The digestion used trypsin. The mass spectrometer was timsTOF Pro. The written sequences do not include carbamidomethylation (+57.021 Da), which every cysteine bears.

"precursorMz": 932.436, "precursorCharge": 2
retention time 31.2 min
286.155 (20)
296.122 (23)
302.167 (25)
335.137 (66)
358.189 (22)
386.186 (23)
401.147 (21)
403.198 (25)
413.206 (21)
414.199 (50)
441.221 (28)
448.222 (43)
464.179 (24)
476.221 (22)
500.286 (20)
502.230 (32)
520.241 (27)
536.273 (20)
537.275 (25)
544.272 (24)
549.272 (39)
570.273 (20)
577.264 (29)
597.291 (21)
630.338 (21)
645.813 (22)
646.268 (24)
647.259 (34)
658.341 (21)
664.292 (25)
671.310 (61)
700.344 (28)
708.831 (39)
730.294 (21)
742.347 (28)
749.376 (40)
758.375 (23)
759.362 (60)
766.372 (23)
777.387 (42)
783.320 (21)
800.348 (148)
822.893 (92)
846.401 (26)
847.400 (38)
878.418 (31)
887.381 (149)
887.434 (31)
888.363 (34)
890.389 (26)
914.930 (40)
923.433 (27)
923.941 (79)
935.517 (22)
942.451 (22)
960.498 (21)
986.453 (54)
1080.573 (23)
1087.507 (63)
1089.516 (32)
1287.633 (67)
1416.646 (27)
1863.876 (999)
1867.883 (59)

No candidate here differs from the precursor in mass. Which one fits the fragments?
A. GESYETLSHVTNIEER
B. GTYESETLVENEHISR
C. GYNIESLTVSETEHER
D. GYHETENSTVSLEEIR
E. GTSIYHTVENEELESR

Answer: C
Matches (b and y ions) = 0 for A, 0 for B, 16 for C, 0 for D and 0 for E.

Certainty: very high, 99%
Peak annotations:
ion	m/z
prec	1863.876
y7	887.381
y6	800.348
prec-NH3²⁺	923.941
y11	1287.633
b3	335.137
y9	1087.507
y5	671.310
b7-H2O	759.362
y8	986.453
b4	448.222
b7	777.387
y12²⁺	708.831
b6-NH3	647.259
b8	878.418
b5	577.264
y3	441.221
int(YNIE)	520.241
prec-H2O²⁺	923.433
y12	1416.646
b6	664.292
y6-NH3	783.320
y2-H2O	286.155
y4	570.273